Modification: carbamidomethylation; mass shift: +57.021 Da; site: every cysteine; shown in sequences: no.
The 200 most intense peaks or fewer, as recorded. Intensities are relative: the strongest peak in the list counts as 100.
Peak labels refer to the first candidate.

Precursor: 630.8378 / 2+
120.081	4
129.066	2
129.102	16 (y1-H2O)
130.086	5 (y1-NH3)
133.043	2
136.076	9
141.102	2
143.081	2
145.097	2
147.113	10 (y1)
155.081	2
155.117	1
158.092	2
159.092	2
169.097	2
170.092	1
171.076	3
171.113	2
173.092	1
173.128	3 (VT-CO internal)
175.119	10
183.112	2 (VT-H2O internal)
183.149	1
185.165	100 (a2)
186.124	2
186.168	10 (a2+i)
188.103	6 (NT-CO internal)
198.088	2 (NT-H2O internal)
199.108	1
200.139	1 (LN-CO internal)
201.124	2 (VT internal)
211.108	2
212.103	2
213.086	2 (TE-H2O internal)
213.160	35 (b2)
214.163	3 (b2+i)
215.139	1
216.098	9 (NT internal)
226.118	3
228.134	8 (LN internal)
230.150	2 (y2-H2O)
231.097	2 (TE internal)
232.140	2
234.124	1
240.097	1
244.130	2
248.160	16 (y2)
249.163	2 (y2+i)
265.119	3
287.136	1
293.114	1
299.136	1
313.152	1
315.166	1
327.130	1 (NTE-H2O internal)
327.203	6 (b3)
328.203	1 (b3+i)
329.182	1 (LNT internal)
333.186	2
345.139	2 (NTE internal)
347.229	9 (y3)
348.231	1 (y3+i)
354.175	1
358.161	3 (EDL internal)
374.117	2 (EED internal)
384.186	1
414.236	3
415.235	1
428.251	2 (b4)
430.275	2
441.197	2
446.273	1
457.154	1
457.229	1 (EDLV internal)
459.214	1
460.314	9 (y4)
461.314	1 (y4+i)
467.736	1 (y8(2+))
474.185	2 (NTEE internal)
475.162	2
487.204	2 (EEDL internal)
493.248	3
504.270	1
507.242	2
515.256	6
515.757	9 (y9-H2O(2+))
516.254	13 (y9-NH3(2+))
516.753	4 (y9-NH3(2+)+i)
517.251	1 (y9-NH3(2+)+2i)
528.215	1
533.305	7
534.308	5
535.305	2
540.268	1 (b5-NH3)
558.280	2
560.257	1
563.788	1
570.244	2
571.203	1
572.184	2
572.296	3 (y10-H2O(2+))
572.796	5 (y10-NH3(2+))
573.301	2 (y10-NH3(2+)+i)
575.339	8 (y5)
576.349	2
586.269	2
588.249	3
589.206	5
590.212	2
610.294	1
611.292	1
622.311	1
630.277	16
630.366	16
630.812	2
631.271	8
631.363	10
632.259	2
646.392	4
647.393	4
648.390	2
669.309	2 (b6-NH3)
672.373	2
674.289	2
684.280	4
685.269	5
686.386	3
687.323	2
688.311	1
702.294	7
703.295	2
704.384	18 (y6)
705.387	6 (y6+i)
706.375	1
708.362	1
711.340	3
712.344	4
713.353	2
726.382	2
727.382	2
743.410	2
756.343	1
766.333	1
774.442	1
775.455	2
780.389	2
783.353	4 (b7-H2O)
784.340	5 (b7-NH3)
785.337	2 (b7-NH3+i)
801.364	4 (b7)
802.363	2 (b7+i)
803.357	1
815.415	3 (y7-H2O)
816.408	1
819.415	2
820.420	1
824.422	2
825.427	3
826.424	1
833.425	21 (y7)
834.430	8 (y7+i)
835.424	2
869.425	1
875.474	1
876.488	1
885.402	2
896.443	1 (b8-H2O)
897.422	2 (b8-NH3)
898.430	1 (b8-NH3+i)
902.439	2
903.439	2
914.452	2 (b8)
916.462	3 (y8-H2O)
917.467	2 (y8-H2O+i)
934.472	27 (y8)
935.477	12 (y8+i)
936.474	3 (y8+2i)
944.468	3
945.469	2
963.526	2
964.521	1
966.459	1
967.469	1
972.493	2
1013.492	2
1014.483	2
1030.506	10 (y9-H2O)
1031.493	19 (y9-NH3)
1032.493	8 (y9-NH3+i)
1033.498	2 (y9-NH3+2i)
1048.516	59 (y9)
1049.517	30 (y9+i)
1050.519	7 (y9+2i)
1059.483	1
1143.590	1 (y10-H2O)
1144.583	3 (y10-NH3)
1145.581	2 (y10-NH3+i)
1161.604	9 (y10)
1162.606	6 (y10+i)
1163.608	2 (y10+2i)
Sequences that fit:
1) VLNTEEDLVTK	0.99
Molecular formula: C54H93N13O21
Matched intensity: 67%
Cleavages seen: 10 of 10
Organism: Dicentrarchus labrax
Probable second peptide in the scan: ATNFLTSGYQR, 2+, precursor 629.31. Ions: b2 173.09, y1 175.12, b3 287.14, y5 610.29, y6 711.34, y7 824.42

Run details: The sample was taken from Dicentrarchus labrax. Serum proteins run briefly into SDS-PAGE, excised as a single band, trypsin digested; peptides separated by reverse-phase nanoLC (Vanquish Neo) and analysed label-free on an Orbitrap Exploris 480. Conditions of this sample: material: blood serum. Enzyme used for proteolysis: trypsin. The instrument in this experiment was Orbitrap Exploris 480.